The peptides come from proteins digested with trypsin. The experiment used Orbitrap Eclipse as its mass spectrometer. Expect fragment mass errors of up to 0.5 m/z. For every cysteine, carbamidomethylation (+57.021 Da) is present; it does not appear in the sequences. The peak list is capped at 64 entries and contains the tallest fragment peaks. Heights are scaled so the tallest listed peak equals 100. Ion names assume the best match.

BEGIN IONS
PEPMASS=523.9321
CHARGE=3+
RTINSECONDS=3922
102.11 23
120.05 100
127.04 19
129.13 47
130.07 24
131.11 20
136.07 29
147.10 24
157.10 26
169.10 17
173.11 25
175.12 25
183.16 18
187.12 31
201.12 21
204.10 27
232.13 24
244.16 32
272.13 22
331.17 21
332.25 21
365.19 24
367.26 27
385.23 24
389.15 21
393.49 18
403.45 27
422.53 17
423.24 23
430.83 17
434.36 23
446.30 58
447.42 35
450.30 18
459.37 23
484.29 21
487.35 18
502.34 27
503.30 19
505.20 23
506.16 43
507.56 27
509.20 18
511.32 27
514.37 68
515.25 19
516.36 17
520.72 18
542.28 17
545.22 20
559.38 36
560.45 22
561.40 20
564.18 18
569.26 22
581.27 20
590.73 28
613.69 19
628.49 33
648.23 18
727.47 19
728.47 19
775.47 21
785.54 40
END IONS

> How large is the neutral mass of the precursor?
Neutral mass = 3 × (m/z − 1.00728) = 1568.774 Da.

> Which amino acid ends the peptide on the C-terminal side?
Lysine, K.

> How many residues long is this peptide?
It has 15 residues.

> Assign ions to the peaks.
m/z 147.10: y1
m/z 204.10: y2
m/z 367.26: y3
m/z 514.37: y4
m/z 728.47: y6
m/z 129.13: y1-H2O
m/z 187.12: a2 or y2-NH3
m/z 393.49: b8 2+ or y7 2+
m/z 785.54: b8 or y7
m/z 120.05: imm F
m/z 136.07: imm Y
m/z 515.25: y4 isotope

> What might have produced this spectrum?
LTISPSGEGDVFYGK 0.99